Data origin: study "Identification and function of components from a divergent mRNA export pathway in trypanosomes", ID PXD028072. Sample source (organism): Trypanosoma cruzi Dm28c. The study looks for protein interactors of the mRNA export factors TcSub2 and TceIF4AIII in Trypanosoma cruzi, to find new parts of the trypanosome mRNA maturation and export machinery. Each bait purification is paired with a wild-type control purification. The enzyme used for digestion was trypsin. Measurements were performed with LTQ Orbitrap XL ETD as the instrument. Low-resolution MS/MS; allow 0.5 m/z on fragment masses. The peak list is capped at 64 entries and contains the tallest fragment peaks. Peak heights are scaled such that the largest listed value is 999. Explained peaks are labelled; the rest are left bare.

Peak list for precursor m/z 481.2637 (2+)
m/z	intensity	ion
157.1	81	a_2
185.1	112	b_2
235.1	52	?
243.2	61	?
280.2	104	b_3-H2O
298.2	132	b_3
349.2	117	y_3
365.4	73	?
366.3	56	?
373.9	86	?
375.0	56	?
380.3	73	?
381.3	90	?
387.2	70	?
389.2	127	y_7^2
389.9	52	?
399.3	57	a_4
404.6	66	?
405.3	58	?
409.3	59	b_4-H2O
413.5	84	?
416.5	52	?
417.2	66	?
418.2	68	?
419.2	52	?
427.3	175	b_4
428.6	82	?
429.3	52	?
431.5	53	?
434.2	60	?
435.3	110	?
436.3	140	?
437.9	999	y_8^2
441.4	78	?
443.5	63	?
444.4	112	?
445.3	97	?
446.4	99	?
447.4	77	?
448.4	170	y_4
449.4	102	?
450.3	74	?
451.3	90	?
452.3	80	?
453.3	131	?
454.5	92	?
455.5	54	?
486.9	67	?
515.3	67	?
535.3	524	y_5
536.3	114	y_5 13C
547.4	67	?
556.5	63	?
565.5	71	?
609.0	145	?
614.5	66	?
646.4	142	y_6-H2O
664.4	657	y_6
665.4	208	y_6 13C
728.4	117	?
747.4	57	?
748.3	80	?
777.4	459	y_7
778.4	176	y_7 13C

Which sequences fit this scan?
{"SPLESVTTK": "99%"}

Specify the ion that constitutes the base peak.
m/z 437.9 corresponds to y_8^2, i.e. the last 8 residues (PLESVTTK), charge 2+.

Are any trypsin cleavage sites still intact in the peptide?
None.

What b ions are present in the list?
b2, b3 and b4.

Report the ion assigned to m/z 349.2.
m/z 349.2: y_3, the last 3 residues (TTK), charge 1+.